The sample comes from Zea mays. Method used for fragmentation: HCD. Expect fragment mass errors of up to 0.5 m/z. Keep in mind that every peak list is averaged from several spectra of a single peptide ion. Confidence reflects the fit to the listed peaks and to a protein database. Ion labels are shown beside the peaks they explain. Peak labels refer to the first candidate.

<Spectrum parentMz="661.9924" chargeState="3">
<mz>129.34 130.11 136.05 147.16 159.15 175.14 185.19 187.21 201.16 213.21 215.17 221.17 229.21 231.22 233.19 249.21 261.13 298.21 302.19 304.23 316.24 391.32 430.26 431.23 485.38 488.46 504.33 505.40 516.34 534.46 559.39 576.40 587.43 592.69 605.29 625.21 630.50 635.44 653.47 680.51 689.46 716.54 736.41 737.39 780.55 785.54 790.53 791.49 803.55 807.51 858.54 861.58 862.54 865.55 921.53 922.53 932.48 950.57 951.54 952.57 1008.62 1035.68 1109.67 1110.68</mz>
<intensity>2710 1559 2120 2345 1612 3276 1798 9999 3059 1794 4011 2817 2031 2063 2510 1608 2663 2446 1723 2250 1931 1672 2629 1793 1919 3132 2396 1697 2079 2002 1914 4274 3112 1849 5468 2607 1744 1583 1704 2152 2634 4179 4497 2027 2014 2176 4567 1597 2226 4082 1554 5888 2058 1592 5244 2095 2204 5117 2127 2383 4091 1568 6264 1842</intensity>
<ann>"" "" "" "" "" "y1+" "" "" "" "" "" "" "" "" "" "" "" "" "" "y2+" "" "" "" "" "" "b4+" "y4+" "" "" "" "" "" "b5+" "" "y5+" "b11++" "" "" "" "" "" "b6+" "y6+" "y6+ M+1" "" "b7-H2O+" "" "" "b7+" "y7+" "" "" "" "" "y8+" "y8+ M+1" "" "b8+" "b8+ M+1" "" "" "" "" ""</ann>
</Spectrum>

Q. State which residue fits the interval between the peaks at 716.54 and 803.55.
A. The observed gap, 87.01, agrees with the residue mass of serine (S), 87.03.

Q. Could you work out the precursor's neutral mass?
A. Multiplying (m/z − 1.00728) by 3 gives a neutral mass of 1982.955 Da.

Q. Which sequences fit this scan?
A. RLAFVESM(+15.99)INAMTAEER
Confidence: 0.99

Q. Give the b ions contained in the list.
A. b4, b5, b6, b7, b8 and b11.